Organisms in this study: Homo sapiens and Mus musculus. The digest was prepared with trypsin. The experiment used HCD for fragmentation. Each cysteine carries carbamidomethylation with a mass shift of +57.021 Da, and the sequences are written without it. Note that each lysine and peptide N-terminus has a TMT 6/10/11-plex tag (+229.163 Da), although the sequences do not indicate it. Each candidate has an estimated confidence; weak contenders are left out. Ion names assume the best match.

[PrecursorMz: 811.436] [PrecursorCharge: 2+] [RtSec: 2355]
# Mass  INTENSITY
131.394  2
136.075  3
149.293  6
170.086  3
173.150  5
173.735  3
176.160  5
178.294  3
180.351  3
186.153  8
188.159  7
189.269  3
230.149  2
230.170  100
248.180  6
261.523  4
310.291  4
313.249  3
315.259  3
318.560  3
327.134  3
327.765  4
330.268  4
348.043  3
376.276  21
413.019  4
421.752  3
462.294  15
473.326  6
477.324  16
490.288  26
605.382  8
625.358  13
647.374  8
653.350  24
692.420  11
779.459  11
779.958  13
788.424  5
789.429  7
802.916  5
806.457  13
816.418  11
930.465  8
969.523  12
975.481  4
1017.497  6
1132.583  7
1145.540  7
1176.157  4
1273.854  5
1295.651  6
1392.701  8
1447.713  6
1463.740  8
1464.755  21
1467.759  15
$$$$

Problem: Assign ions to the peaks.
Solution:
- y1, 376.28
- y2, 477.32
- y3, 605.38
- y4, 692.42
- y5, 806.46
- y6, 969.52
- y7, 1132.58
- y8, 1295.65
- b2, 490.29
- b3, 653.35
- b4, 816.42
- b5, 930.47
- b6, 1017.50
- b7, 1145.54
- y5-NH3, 789.43
- a2, 462.29
- a3, 625.36
- a4, 788.42
- precursor-NH3++, 802.92
- YY internal, 327.13
- imm. Y, 136.08
- cleaved tag, 230.17

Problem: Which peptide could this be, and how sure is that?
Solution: PYYYNSQTK
Probability: 99%
Other possibilities: nothing close

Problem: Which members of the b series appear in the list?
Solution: b2, b3, b4, b5, b6 and b7.

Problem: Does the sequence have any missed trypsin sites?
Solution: No site was missed.